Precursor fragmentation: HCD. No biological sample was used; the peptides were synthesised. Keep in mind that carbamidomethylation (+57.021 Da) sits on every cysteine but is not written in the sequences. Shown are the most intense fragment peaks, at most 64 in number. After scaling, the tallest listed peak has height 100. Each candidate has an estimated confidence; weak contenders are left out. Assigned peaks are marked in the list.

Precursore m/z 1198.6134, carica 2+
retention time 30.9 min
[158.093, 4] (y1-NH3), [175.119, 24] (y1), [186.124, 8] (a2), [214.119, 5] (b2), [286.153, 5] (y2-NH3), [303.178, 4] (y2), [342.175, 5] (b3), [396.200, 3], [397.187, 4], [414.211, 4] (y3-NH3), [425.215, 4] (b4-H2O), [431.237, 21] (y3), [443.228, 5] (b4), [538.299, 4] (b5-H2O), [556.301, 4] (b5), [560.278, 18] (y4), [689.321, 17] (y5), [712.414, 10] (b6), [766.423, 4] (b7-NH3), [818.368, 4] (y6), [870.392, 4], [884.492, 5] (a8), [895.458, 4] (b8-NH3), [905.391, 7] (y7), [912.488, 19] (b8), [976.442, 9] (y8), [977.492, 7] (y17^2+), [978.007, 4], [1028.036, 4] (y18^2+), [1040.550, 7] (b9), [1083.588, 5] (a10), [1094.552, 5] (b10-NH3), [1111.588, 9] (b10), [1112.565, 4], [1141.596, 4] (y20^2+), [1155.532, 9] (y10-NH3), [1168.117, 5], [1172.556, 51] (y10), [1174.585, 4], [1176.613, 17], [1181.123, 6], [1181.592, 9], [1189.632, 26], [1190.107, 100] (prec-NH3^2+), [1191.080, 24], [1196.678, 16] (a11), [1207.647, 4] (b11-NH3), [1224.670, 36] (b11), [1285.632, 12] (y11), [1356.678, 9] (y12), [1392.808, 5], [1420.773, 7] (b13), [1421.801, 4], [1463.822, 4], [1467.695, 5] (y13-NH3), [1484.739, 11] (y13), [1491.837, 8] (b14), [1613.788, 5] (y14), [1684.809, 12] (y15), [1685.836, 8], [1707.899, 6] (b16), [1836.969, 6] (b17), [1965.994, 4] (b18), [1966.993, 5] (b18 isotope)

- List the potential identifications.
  {"NVQTLRAEQALPVASEEEQQR": "confident"}

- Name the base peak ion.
  m/z 1190.107, ion prec-NH3^2+, the whole peptide after loss of ammonia.

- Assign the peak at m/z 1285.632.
  That peak, m/z 1285.632, is y11: the last 11 residues (LPVASEEEQQR), charge 1+.

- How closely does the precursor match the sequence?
  Theory gives m/z 1198.6119; the error is then +1.3 ppm.